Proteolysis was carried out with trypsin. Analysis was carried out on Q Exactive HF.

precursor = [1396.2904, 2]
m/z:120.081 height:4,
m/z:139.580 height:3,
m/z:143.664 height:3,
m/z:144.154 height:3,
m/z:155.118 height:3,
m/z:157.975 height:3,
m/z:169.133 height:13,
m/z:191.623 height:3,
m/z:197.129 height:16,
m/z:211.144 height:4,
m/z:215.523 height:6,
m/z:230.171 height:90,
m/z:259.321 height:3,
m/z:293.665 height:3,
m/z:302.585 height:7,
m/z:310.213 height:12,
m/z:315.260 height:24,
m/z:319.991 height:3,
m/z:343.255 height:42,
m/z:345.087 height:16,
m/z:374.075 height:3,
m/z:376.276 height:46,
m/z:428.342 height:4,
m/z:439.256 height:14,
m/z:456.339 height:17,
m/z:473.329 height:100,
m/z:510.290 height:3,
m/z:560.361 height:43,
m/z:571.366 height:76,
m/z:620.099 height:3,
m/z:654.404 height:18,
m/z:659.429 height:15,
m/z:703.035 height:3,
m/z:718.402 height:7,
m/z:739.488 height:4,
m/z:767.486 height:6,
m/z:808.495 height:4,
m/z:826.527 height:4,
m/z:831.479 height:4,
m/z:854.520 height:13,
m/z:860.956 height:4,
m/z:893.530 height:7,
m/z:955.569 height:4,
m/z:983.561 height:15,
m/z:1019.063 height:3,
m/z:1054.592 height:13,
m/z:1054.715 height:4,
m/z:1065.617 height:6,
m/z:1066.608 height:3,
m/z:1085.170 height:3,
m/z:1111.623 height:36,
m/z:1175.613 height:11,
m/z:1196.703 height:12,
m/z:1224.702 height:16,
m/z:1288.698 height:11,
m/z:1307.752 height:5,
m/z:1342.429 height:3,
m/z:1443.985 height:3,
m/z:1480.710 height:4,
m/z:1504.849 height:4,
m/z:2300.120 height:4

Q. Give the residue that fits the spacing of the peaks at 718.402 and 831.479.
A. They sit 113.077 apart, and that matches leucine or isoleucine (L/I) (residue mass 113.084).

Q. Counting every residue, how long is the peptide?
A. Its length is 22 residues.

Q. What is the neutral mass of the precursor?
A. Neutral mass: 2790.566 Da; formula: (m/z − 1.00728) × 2.

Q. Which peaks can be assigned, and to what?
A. 376.276 y1, 473.329 y2, 560.361 y3, 659.429 y4, 893.530 y6, 1065.617 y8, 1307.752 y10, 343.255 b1, 456.339 b2, 571.366 b3, 718.402 b4, 831.479 b5, 1175.613 b9, 1288.698 b10, 654.404 b4-CH4SO, 767.486 b5-CH4SO, 854.520 b6-CH4SO, 983.561 b7-CH4SO, 1054.592 b8-CH4SO, 1111.623 b9-CH4SO, 1224.702 b10-CH4SO, 315.260 a1, 428.342 a2, 169.133 int. PV-CO, 197.129 int. PV, 211.144 int. LP, 310.213 int. LPV, 439.256 int. PVIE, 510.290 int. PVIEA, 120.081 Imm-F, 230.171 intact tag

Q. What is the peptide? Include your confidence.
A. [TMT6plex]-LIDM[Oxidation]LSEAGLPVIEATSFVSPK[TMT6plex] (0.99)

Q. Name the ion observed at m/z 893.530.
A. That peak, m/z 893.530, is y6: the last 6 residues (SFVSPK), charge 1+.